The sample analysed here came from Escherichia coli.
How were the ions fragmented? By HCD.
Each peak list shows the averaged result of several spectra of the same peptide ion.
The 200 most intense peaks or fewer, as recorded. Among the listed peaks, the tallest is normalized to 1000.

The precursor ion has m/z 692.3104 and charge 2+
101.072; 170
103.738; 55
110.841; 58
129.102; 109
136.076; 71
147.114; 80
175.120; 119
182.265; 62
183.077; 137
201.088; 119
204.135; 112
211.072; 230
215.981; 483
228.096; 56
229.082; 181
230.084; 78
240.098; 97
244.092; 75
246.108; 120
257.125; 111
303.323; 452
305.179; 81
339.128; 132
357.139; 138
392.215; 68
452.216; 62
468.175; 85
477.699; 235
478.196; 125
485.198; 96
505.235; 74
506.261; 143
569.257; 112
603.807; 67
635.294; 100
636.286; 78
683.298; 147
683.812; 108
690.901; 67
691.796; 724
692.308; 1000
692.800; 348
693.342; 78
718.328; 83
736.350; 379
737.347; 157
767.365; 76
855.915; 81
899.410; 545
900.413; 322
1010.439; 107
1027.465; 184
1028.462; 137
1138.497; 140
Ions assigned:
147.114: y1 +K
204.135: y2 +G
305.179: y3 +T
392.215: y4 +S
506.261: y5 +N
635.294: y6 +E
736.350: y7 +T
899.410: y8 +Y
1027.465: y9 +Q
357.139: b3 +(+43.01)-ANQ
485.198: b4 +Q
129.102: y1-H2O
718.328: y7-H2O
1010.439: y9-NH3
505.235: y9-H2O++
1138.497: y10-NH3
569.257: y10-H2O++
339.128: b3-H2O
468.175: b4-NH3
683.298: precursor-H2O++
683.812: precursor-NH3++
692.308: precursor++
228.096: STG-H2O internal
244.092: EN internal
246.108: STG internal
257.125: QQ internal
101.072: immonium Q
136.076: immonium Y
636.286: y6 isotope
692.800: precursor++ isotope
737.347: y7 isotope
900.413: y8 isotope
1028.462: y9 isotope
Leading candidate: (+43.01)-ANQQYTENSTGK
P(correct): 99%
Also possible: none in contention
Share of listed intensity explained: 61% | Bonds covered: 9 of 11 | Source protein: Putative uncharacterized protein YdfE (ydfE, Q47138) | Residues: 220-231 | Species: Escherichia coli | Residues the ladder does not order: A1-Q3